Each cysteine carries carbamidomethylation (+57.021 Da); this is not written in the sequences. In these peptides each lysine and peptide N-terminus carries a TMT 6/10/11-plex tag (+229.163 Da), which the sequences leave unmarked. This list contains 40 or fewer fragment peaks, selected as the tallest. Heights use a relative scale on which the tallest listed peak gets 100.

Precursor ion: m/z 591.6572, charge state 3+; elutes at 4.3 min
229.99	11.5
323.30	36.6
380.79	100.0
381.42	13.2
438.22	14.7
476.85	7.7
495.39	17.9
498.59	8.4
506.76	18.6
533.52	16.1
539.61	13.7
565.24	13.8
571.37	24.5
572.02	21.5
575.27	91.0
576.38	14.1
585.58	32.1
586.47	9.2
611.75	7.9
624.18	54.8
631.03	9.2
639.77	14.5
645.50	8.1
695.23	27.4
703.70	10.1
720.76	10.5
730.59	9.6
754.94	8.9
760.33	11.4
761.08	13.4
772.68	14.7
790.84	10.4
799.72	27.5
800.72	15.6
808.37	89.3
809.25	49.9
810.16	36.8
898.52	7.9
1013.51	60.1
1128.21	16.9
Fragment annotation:
y3 +IKR: 645.50
y3^2+: 323.30
y4 +D: 760.33
y4^2+: 380.79
y5^2+ +D: 438.22
y6^2+ +H: 506.76
y7^2+ +H: 575.27
y8^2+ +E: 639.77
y9^2+ +Q: 703.70
b2 +HQ: 495.39
b3 +E: 624.18
b4 +H: 761.08
b4^2+: 381.42
b5 +H: 898.52
b6 +D: 1013.51
b7 +D: 1128.21
b7^2+: 565.24
b9^2+ +IK: 799.72
b9-18^2+: 790.84
parent-18^3+: 585.58
Proposed peptide: HQEHHDDIKR
Conf.: secure
Calculated monoisotopic mass: 1771.9484 Da | Precursor error: +0.8 ppm | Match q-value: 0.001 | Measured neutral mass: 1771.950 Da

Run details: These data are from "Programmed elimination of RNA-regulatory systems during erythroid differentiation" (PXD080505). The study covers Homo sapiens and Mus musculus. Sample conditions: material: sorted blood reticulocytes; method: TMT multiplexed, SPS-MS3 with FAIMS; fraction: BPRP fraction 07. The digesting enzyme was trypsin. How were the ions fragmented? By CID. MS2 resolution: low (0.5 m/z tolerance).